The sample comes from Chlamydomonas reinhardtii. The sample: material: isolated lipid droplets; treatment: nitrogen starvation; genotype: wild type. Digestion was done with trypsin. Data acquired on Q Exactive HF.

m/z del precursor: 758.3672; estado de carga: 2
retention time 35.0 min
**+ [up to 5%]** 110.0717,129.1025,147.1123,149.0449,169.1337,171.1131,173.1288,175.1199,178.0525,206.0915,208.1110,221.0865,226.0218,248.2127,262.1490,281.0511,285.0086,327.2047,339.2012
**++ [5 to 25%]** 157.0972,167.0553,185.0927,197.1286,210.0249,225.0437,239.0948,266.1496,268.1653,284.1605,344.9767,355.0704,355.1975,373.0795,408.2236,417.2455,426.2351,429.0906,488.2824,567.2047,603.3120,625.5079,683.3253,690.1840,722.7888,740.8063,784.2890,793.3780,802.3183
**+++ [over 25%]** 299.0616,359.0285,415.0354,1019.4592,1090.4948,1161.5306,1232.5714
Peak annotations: 129.1025 y1-H2O | 147.1123 y1 | 157.0972 a2 | 169.1337 int(PV-CO) | 171.1131 int(VA) | 185.0927 b2 | 197.1286 int(PV) | 266.1496 b3-H2O | 268.1653 int(PVA) | 284.1605 b3 | 327.2047 a4 | 339.2012 int(PVAA) | 355.1975 b4 | 408.2236 b5-H2O | 417.2455 y5 | 426.2351 b5 | 488.2824 y6 | 603.3120 y7 | 1019.4592 y11 | 1090.4948 y12 | 1161.5306 y13 | 1232.5714 y14
Candidate sequences:
1) SPVAAASEEADAGAAAK: confident, 99%
Elemental formula: C62H102N18O26 | Calculated mass: 1514.7213 Da | Precursor error: -0.9 ppm | Share of listed intensity explained: 52% | Bond coverage: 9 of 16 | Source protein: Uncharacterized protein (CHLRE_05g238364v5, A0A2K3DT10) | Location: 95-111 | Stretches of unproven order: S1-P2, S7-A10, G13-A16